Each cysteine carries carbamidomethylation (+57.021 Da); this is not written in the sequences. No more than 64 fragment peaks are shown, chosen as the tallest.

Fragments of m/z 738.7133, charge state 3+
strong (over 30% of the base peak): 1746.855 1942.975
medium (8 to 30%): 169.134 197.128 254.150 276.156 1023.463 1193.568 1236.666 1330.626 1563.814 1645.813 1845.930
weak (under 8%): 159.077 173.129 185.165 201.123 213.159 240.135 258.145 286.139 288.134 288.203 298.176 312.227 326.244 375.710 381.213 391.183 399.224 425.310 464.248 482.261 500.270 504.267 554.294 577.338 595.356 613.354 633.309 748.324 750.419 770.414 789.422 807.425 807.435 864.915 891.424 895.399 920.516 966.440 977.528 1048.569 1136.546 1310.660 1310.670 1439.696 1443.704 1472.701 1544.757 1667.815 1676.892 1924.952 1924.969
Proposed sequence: ASIPVTTTLHGLGAFDELDEK - confident
PTMs: none; Precursor error: -1.6 ppm; Share of listed intensity explained: 78%; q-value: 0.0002; Species: Sordaria macrospora; Observed mass: 2213.118 Da; Order not fixed by the main ion series: A1-S2, F15-D16, E20-K21
Assigned peaks: 159.08 -> b2, 169.13 -> PV-CO internal, 173.13 -> SI-CO internal, 197.13 -> PV internal, 201.12 -> SI internal, 254.15 -> b3-H2O, 258.15 -> y2-H2O, 276.16 -> y2, 298.18 -> SIP internal, 391.18 -> y3, 399.22 -> PVTT internal, 500.27 -> PVTTT internal, 504.27 -> y4, 613.35 -> PVTTTL internal, 633.31 -> y5, 895.40 -> y7, 966.44 -> y8, 1023.46 -> y9, 1136.55 -> y10, 1193.57 -> y11, 1330.63 -> y12, 1443.70 -> y13, 1544.76 -> y14, 1563.81 -> b16-H2O, 1645.81 -> y15, 1746.86 -> y16, 1845.93 -> y17, 1924.97 -> y18-H2O, 1942.98 -> y18

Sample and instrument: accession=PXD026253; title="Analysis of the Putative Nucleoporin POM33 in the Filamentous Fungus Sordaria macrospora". The sample analysed here came from Sordaria macrospora. The sample: material: mycelium; medium: biomalt maize medium (BMM), liquid; time: 3 days growth; extract: anti-TagRFP-T pulldown, in-gel tryptic digest. For digestion, trypsin was used. Note that the instrument was Q Exactive HF. Fragment peaks have been charge-reduced to 1+ wherever their charge could be determined.